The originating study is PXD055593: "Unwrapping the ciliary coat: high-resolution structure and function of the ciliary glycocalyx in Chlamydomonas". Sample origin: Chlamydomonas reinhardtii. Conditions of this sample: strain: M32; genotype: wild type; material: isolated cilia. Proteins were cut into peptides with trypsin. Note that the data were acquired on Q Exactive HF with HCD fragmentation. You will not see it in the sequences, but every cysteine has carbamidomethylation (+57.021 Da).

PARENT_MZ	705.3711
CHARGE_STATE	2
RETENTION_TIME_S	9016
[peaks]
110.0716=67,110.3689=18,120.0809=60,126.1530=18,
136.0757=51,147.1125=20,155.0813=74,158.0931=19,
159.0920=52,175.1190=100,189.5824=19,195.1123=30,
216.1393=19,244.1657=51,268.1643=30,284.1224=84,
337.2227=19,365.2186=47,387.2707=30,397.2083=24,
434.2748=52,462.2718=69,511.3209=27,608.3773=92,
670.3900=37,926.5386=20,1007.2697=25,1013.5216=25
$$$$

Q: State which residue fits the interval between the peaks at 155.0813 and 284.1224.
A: Difference 129.0411, in line with glutamate (E) (residue mass 129.0426).

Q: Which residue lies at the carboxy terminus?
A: Arginine [R].

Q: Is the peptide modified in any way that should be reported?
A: The answer is no.

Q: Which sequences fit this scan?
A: PGELDEVPADIVR, 0.99

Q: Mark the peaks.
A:
m/z 175.1190: y1
m/z 387.2707: y3
m/z 670.3900: y6
m/z 1013.5216: y9
m/z 155.0813: b2
m/z 284.1224: b3
m/z 397.2083: b4
m/z 158.0931: y1-NH3
m/z 268.1643: int(VPA)